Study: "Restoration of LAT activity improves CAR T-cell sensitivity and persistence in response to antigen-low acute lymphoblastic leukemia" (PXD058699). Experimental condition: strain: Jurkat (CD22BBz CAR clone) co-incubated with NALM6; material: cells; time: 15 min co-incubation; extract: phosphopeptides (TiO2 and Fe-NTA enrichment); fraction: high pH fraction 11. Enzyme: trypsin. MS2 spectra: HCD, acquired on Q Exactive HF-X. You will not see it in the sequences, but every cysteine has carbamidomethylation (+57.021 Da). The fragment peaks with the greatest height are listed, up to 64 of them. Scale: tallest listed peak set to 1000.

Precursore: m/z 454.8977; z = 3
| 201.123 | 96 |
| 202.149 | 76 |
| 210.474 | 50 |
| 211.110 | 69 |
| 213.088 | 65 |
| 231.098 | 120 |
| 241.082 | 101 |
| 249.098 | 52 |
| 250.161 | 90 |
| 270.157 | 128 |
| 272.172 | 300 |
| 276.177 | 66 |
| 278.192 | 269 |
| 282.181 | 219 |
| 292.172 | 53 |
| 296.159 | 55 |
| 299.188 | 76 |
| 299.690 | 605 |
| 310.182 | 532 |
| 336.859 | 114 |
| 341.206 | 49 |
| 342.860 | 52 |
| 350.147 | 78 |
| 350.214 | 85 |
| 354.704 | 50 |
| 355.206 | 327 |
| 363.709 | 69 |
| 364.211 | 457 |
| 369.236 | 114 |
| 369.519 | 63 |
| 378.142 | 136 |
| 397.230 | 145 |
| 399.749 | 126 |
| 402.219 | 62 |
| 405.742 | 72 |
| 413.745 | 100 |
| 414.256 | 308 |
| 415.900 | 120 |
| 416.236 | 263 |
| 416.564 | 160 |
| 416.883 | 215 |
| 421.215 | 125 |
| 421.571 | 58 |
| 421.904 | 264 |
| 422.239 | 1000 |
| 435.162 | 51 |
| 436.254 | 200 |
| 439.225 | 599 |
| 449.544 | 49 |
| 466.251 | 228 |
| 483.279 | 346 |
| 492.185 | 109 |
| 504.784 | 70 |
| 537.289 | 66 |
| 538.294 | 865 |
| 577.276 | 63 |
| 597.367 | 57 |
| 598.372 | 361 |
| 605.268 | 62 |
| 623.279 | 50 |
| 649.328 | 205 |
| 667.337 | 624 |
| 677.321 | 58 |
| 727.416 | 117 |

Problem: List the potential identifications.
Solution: {"R[Label:13C(6)]SFS[Phospho]K[Label:2H(4)]EVEER[Label:13C(6)]": "very high"}

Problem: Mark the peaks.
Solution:
y3-H2O++: 211.11
b2: 250.16
y2-H2O: 292.17
b5-H3PO4++: 299.69
y2: 310.18
b6-H3PO4++: 364.21
a3: 369.24
b3: 397.23
b7-H3PO4++: 413.75
y3-H2O: 421.22
precursor-H3PO4+++: 422.24
y3: 439.23
b4-H3PO4: 466.25
y4: 538.29
b5-H3PO4: 598.37
y5-H2O: 649.33
y5: 667.34
b6-H3PO4: 727.42

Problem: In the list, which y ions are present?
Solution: y2, y3, y4 and y5.

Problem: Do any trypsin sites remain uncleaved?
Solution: None.

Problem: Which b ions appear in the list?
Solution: b2 and b3.